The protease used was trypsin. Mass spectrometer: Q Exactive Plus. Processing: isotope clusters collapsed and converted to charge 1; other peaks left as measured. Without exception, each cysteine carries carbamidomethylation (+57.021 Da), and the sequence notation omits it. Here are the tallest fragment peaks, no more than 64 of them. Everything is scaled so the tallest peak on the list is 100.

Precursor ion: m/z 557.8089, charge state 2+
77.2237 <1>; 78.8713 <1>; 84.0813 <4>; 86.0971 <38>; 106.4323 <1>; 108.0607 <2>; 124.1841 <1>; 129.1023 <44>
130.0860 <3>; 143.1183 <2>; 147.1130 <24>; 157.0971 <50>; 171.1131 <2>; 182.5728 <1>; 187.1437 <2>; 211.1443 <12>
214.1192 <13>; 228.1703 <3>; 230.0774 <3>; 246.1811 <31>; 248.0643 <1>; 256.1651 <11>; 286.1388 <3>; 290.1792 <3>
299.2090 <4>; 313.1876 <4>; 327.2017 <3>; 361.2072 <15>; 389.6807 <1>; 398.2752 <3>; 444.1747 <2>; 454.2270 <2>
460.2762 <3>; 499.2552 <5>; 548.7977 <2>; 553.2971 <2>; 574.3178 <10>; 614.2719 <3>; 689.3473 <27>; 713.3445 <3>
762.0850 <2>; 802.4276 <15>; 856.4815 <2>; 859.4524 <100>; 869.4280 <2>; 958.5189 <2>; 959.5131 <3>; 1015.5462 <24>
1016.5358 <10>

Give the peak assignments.
147.1130 -> y1 | 246.1811 -> y2 | 361.2072 -> y3 | 460.2762 -> y4 | 574.3178 -> y5 | 689.3473 -> y6 | 802.4276 -> y7 | 859.4524 -> y8 | 958.5189 -> y9 | 1015.5462 -> y10 | 157.0971 -> b2 | 256.1651 -> b3 | 313.1876 -> b4 | 869.4280 -> b9 | 130.0860 -> y1-NH3 | 129.1023 -> a2 | 228.1703 -> a3 | 548.7977 -> prec-H2O²⁺ | 143.1183 -> int. GL-CO | 171.1131 -> int. GL | 214.1192 -> int. NV | 230.0774 -> int. DN | 286.1388 -> int. GLD | 327.2017 -> int. GVGL | 444.1747 -> int. DNVD | 84.0813 -> K-NH3 immonium | 86.0971 -> L/I immonium

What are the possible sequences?
1. VGVGLDNVDVK: very strong

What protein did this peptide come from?
2-hydroxyacid dehydrogenase (NVIE_016370, A0A060HH33), residues 76 to 86.